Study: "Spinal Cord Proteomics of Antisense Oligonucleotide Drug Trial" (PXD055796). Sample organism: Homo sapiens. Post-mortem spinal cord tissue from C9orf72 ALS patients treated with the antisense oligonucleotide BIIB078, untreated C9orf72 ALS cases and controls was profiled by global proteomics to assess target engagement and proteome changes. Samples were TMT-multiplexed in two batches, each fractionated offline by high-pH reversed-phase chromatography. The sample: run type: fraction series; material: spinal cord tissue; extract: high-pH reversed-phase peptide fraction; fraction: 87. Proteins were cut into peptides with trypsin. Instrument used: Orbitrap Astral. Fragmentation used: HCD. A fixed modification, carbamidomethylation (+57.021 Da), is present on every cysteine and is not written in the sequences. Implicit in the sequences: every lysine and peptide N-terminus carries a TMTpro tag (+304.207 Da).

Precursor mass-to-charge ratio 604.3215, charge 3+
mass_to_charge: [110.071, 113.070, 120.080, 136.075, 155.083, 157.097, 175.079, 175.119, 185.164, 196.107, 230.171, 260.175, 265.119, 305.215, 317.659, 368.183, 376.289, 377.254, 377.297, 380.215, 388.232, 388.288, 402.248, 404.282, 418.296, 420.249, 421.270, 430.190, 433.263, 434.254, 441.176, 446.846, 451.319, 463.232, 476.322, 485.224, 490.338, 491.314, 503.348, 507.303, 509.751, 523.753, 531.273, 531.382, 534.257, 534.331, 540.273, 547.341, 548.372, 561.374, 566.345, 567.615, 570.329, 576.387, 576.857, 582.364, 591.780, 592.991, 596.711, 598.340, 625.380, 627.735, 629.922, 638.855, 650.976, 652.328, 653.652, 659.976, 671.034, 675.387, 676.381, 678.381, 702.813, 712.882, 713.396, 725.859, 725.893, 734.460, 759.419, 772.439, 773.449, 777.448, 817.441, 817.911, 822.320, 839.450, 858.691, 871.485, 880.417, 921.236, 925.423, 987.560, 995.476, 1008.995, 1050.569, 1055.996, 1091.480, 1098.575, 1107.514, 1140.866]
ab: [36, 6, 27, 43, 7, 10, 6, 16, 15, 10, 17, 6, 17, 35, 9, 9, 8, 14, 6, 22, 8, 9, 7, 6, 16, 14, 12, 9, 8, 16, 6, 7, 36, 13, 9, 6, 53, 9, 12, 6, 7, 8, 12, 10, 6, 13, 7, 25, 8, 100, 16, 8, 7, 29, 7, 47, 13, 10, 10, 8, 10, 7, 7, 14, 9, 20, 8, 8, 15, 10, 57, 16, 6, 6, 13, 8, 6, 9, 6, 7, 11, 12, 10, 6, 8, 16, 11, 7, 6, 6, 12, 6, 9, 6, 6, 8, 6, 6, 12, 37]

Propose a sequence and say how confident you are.
LEEYTGTMMK, probability 0.99

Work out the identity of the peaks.
136.075 [imm(Y)], 305.215 [cleaved tag], 418.296 [b1+], 451.319 [y1+], 547.341 [b2+], 582.364 [y2+], 676.381 [b3+], 713.396 [y3+], 839.450 [b4+], 871.485 [y5+], 1098.575 [b7+]